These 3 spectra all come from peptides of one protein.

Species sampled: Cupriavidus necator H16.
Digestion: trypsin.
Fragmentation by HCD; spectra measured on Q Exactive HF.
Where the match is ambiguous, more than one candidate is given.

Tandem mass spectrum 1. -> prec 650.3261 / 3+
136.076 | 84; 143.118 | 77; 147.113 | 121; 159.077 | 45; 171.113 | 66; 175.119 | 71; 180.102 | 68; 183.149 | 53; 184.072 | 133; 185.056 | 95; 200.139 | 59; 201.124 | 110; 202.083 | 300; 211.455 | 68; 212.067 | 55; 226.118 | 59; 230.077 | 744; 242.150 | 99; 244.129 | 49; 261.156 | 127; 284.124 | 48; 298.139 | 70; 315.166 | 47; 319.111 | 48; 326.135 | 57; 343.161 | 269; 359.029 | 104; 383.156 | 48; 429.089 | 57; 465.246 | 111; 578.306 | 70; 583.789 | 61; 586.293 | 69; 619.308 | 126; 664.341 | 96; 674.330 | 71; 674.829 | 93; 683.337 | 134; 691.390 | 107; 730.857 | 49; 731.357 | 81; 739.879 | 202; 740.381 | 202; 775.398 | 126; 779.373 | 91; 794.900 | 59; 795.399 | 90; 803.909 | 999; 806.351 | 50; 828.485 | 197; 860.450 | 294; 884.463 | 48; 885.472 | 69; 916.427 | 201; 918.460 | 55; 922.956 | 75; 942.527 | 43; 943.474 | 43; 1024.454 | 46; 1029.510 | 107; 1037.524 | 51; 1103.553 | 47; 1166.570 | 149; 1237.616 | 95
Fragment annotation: 143.12 = int. IG-CO; 147.11 = y1+; 171.11 = int. IG; 202.08 = a2+; 212.07 = b2-H2O+; 230.08 = b2+; 242.15 = int. IQ; 244.13 = y2-NH3+; 261.16 = y2+; 315.17 = a3+; 326.14 = b3-NH3+; 343.16 = b3+; 383.16 = b4-NH3+; 465.25 = y4+; 583.79 = y10++; 619.31 = y11++; 664.34 = y6+; 674.33 = y12-H2O++; 674.83 = y12-NH3++; 683.34 = y12++; 739.88 = y13++; 740.38 = y13++ isotope; 775.40 = y14++; 779.37 = y7+; 794.90 = y15-H2O++; 795.40 = y15-NH3++; 803.91 = y15++; 860.45 = y16++; 916.43 = y8+; 1029.51 = y9+; 1166.57 = y10+; 1237.62 = y11+
Proposed peptide: NDIGAIQAHLHDAQGFNK, 0.99

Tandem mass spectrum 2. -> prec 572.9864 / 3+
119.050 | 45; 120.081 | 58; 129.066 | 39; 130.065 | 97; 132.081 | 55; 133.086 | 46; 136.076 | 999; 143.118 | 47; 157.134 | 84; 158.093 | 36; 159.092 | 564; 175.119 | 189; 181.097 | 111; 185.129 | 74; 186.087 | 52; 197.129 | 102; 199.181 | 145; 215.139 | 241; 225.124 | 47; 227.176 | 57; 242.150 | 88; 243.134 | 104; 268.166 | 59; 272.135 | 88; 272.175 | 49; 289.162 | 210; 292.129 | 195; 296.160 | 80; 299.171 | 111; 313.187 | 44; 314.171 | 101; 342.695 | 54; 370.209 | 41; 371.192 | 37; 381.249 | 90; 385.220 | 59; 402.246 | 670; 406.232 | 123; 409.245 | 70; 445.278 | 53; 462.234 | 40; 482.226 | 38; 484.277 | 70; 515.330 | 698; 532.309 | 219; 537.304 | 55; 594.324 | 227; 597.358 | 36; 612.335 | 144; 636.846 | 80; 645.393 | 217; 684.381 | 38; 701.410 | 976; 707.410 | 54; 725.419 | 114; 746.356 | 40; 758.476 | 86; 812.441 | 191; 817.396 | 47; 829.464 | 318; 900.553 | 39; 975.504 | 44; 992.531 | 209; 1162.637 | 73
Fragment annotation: 136.08 = imm. Y; 157.13 = int. LA-CO; 158.09 = y1-NH3+; 159.09 = imm. W; 175.12 = y1+; 185.13 = int. LA; 186.09 = int. QG; 199.18 = int. LL-CO; 215.14 = a2+; 225.12 = b2-H2O+; 227.18 = int. LL; 242.15 = int. LQ; 243.13 = b2+; 272.14 = y2-NH3+; 289.16 = y2+; 292.13 = int. YQ; 296.16 = b3-H2O+; 299.17 = int. LQG; 313.19 = int. ALQ; 314.17 = b3+; 342.70 = y5-NH3++; 370.21 = int. ALQG; 385.22 = y3-NH3+; 402.25 = y3+; 409.25 = b4-H2O+; 462.23 = int. QGLY; 515.33 = y4+; 537.30 = b5-H2O+; 594.32 = b6-H2O+; 612.34 = b6+; 684.38 = y5-NH3+; 701.41 = y5+; 707.41 = b7-H2O+; 725.42 = b7+; 812.44 = y6-NH3+; 829.46 = y6+; 975.50 = y7-NH3+; 992.53 = y7+; 1162.64 = y9+
Proposed peptide: ELALQGLYQWLLNR, 0.99

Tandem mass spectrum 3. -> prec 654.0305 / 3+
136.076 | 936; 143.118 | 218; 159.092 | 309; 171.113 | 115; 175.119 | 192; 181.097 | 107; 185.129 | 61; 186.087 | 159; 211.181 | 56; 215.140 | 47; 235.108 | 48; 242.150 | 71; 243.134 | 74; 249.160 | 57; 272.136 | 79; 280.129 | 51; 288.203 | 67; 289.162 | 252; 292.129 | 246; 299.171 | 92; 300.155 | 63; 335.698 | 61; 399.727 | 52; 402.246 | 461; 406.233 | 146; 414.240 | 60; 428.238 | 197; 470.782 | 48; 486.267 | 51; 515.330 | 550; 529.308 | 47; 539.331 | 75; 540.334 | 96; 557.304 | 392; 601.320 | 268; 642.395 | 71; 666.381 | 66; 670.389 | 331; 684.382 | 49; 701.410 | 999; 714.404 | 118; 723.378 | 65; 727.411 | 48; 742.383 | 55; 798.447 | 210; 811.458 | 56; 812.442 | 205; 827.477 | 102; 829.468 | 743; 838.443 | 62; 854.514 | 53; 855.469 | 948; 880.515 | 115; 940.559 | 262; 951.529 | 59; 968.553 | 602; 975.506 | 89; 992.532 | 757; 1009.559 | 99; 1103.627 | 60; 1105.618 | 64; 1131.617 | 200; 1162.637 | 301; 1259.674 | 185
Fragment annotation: 136.08 = imm. Y; 143.12 = int. GL-CO; 159.09 = imm. W; 171.11 = int. GL; 175.12 = y1+; 185.13 = int. LA; 186.09 = int. QG; 215.14 = int. EL-CO; 242.15 = int. LQ; 243.13 = int. EL; 272.14 = y2-NH3+; 289.16 = y2+; 292.13 = int. YQ; 299.17 = int. LQG; 335.70 = b6++; 399.73 = b7++; 402.25 = y3+; 428.24 = b8++; 486.27 = b4+; 515.33 = y4+; 529.31 = a5+; 557.30 = b5+; 642.40 = a6+; 670.39 = b6+; 684.38 = y5-NH3+; 701.41 = y5+; 723.38 = b12++; 798.45 = b7+; 812.44 = y6-NH3+; 827.48 = a8+; 829.47 = y6+; 838.44 = b8-NH3+; 855.47 = b8+; 940.56 = a9+; 951.53 = b9-NH3+; 968.55 = b9+; 975.51 = y7-NH3+; 992.53 = y7+; 1103.63 = a10+; 1105.62 = y8+; 1131.62 = b10+; 1162.64 = y9+; 1259.67 = b11+
Proposed peptide: SRELALQGLYQWLLNR, 0.99

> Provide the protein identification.
Transcription antitermination protein NusB (nusB, Q0K7T8).

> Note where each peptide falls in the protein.
SRELALQGLYQWLLNR (38-53), ELALQGLYQWLLNR (40-53), NDIGAIQAHLHDAQGFNK (54-71).

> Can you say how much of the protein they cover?
34 out of 172 residues (20%).